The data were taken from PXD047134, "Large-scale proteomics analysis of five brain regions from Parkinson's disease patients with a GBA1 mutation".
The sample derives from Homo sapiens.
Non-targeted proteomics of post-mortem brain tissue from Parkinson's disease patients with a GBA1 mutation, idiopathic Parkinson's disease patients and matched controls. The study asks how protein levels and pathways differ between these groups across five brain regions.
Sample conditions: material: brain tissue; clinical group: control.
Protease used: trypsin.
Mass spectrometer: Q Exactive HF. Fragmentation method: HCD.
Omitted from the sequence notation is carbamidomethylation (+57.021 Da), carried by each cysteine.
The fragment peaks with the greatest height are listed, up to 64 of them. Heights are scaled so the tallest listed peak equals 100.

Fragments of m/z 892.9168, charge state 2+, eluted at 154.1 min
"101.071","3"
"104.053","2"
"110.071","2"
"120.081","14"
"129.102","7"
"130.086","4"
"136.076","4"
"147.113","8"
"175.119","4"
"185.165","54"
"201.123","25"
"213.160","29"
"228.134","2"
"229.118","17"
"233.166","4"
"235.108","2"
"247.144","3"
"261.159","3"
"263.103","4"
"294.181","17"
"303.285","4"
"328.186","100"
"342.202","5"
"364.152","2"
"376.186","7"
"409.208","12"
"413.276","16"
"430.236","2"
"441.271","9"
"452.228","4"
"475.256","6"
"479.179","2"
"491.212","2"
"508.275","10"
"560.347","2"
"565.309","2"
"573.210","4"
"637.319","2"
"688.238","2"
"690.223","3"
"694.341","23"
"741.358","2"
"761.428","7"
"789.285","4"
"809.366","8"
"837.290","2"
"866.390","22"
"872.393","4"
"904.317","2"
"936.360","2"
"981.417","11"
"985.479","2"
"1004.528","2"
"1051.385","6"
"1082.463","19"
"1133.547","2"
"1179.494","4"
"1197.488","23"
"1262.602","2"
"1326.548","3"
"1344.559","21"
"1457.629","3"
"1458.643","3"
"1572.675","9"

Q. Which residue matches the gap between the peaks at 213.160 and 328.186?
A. With a residue mass of 115.027, aspartate (D) matches the gap of 115.026.

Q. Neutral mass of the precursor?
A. By the relation M = (m/z − 1.00728) × 2, M is 1783.819 Da.

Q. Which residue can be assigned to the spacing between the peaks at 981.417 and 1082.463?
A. The gap equals 101.046 and corresponds to threonine (T), which has a residue mass of 101.048.

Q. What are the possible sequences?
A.
#1 VIDIFDTDGN[+0.9840]GEVDFK (very strong)

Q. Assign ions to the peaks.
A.
y1: 147.113
y2: 294.181
y3: 409.208
y4: 508.275
y5: 637.319
y6: 694.341
y7: 809.366
y8: 866.390
y9: 981.417
y9++: 491.212
y10: 1082.463
y11: 1197.488
y12: 1344.559
y14: 1572.675
b2: 213.160
b3: 328.186
b4: 441.271
y1-H2O: 129.102
y1-NH3: 130.086
y12-H2O: 1326.548
a2: 185.165
a4: 413.276
internal ID-CO: 201.123
internal ID: 229.118
internal IF-CO: 233.166
internal FD-CO: 235.108
internal IF: 261.159
internal FD: 263.103
internal IDI: 342.202
internal FDT: 364.152
internal DIF: 376.186
internal FDTD: 479.179
immonium F: 120.081

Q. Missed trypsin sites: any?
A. Missed cleavages: none.

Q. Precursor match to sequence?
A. The mass error is +2.1 ppm, as the calculated m/z is 892.9149.